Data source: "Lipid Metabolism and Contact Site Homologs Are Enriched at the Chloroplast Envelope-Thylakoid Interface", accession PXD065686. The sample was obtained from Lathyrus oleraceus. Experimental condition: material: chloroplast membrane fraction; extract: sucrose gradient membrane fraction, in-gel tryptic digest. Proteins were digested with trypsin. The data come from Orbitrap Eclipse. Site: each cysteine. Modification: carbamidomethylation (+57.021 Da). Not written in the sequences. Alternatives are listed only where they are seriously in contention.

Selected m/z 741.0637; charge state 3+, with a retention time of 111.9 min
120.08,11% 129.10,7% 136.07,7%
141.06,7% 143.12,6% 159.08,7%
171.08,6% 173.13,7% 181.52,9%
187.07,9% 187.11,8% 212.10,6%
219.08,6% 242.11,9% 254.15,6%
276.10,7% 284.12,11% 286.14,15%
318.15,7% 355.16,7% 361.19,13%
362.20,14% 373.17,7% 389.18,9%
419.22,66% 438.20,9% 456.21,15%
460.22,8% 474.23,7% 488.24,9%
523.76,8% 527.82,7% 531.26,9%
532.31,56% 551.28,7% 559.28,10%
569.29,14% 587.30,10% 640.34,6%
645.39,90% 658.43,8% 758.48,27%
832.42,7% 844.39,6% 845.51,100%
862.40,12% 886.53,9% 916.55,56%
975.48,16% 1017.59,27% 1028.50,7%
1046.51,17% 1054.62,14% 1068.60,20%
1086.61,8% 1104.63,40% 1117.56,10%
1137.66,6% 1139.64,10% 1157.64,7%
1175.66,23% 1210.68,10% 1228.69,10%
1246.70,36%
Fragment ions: 129.10 (y1-H2O), 159.08 (a2), 187.07 (b2), 187.11 (internal VS), 219.08 (internal AM[Oxidation]), 276.10 (internal AM[Oxidation]G), 286.14 (b3), 318.15 (internal M[Oxidation]GI), 355.16 (b4-H2O), 362.20 (y4), 373.17 (b4), 389.18 (internal IAM[Oxidation]G), 419.22 (y5), 456.21 (b5-H2O), 532.31 (y6), 569.29 (b6-H2O), 587.30 (b6), 640.34 (b7-H2O), 645.39 (y7), 758.48 (y8), 844.39 (b9-H2O), 845.51 (y9), 862.40 (b9), 916.55 (y10), 975.48 (b10), 1017.59 (y11), 1028.50 (b11-H2O), 1046.51 (b11), 1086.61 (y12-H2O), 1104.63 (y12), 1117.56 (b12), 1157.64 (y13-H2O), 1175.66 (y13), 1228.69 (y14-H2O), 1246.70 (y14)
Plausible peptides:
* ADVSTIAM[Oxidation]GIAASTASIILGGGTK - confident, 99%
Mods: oxidation on M8
Calculated mass: 2220.1671 Da
Mass error: +1.0 ppm
Explained intensity: 75%
Bond coverage: 16 of 23
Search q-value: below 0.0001
Organism: Pisum sativum
Measured neutral mass: 2220.169 Da
Residues the ladder does not order: A1-D2, T5-I6, A7-G9, G21-K24